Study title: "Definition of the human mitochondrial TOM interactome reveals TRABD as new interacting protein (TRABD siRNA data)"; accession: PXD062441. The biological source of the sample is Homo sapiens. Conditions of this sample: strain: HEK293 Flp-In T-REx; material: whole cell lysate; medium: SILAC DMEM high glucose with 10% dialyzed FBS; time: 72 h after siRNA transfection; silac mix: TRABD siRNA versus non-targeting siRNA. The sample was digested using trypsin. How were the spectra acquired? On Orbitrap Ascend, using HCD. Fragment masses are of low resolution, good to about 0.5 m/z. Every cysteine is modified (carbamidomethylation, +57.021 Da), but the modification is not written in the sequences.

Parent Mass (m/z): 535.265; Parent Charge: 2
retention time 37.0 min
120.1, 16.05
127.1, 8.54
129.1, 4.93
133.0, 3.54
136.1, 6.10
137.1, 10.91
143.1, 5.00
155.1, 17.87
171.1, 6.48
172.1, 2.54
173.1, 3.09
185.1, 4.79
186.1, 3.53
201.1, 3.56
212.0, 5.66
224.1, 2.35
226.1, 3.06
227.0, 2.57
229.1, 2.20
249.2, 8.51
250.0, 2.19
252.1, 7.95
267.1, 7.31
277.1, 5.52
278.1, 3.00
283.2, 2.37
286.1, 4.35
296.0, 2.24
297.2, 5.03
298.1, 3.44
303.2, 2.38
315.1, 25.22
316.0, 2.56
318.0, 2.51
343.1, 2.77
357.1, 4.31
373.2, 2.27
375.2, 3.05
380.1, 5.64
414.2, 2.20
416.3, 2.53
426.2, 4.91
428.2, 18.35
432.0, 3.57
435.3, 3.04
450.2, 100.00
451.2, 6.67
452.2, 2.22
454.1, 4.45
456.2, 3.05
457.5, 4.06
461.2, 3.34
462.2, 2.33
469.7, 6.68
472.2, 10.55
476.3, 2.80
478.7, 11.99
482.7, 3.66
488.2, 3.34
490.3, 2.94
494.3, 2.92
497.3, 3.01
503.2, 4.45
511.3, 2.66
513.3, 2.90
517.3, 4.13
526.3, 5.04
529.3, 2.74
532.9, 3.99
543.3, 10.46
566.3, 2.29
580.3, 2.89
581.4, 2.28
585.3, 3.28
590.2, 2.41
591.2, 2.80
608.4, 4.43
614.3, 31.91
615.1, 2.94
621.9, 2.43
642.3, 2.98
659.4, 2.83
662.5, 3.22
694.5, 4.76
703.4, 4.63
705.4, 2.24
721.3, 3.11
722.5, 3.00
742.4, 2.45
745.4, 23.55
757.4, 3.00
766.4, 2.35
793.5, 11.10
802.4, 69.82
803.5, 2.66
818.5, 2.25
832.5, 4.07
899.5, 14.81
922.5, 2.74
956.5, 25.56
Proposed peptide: LGPGMADICK[Label:13C(6)15N(2)]
Conf.: high
Runners-up: -
PTMs: a heavy SILAC label on K10
Chemical formula: C38[13C]6H76N10[15N]2O14S2
Monoisotopic mass: 1068.5187 Da
Matched intensity: 53%
Cleavages seen: 9 of 9
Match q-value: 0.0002
Source protein: Prosaposin (PSAP, P07602)
Residues whose order the peaks leave open: none
Peak identities:
137.1,y1-H2O
155.1,y1
171.1,b2
315.1,y2
428.2,y3
450.2,y8^2
456.2,b5
478.7,y9^2
543.3,y4
614.3,y5
615.1,y5 isotope
642.3,b7
745.4,y6
802.4,y7
803.5,y7 isotope
899.5,y8
956.5,y9